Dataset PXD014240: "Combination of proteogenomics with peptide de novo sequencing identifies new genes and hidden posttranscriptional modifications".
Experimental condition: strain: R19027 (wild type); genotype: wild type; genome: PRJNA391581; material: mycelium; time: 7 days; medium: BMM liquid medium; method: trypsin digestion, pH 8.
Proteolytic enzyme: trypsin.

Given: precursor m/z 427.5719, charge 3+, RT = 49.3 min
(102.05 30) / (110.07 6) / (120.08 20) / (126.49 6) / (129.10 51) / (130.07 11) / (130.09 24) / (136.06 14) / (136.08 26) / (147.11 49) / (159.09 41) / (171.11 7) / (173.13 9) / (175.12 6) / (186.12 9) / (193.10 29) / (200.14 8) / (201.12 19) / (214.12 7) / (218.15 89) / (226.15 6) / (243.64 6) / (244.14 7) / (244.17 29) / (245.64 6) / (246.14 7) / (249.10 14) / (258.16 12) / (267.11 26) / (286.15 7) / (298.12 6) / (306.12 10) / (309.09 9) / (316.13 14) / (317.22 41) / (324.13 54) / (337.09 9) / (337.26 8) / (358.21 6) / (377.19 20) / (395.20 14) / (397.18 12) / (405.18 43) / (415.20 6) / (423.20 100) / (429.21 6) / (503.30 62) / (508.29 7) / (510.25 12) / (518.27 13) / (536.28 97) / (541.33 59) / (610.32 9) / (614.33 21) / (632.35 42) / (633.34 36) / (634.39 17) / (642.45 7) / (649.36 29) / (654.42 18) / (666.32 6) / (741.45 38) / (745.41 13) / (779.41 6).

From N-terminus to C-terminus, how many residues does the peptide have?
It has 11 residues.

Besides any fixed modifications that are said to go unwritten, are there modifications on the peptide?
No, there is none to report.

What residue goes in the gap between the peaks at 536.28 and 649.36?
Difference 113.08, in line with leucine or isoleucine (L/I) (residue mass 113.08).

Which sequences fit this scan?
EHGVILEWVAK (very strong)

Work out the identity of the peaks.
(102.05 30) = ? / (110.07 6) = H immonium / (120.08 20) = ? / (126.49 6) = ? / (129.10 51) = y1-H2O / (130.07 11) = ? / (130.09 24) = y1-NH3 / (136.06 14) = ? / (136.08 26) = ? / (147.11 49) = y1 / (159.09 41) = W immonium / (171.11 7) = internal-VA / (173.13 9) = ? / (175.12 6) = ? / (186.12 9) = ? / (193.10 29) = ? / (200.14 8) = y2-H2O / (201.12 19) = y2-NH3 / (214.12 7) = ? / (218.15 89) = y2 / (226.15 6) = ? / (243.64 6) = y4-NH3 2+ / (244.14 7) = ? / (244.17 29) = ? / (245.64 6) = ? / (246.14 7) = ? / (249.10 14) = b2-H2O / (258.16 12) = internal-WV-CO / (267.11 26) = b2 / (286.15 7) = internal-WV / (298.12 6) = internal-EW-H2O / (306.12 10) = b3-H2O / (309.09 9) = ? / (316.13 14) = internal-EW / (317.22 41) = y3 / (324.13 54) = b3 / (337.09 9) = ? / (337.26 8) = ? / (358.21 6) = ? / (377.19 20) = ? / (395.20 14) = a4 / (397.18 12) = ? / (405.18 43) = b4-H2O / (415.20 6) = ? / (423.20 100) = b4 / (429.21 6) = internal-LEW / (503.30 62) = y4 / (508.29 7) = a5 / (510.25 12) = ? / (518.27 13) = b5-H2O / (536.28 97) = b5 / (541.33 59) = ? / (610.32 9) = ? / (614.33 21) = y5-H2O / (632.35 42) = y5 / (633.34 36) = ? / (634.39 17) = ? / (642.45 7) = ? / (649.36 29) = b6 / (654.42 18) = ? / (666.32 6) = ? / (741.45 38) = ? / (745.41 13) = y6 / (779.41 6) = ?.

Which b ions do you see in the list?
b2, b3, b4, b5 and b6.

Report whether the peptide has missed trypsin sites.
None present.

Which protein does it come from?
Uncharacterized protein (SMACR_07559, A0A8S8ZYA4), residues 308 to 318.

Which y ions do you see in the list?
y1, y2, y3, y4, y5 and y6.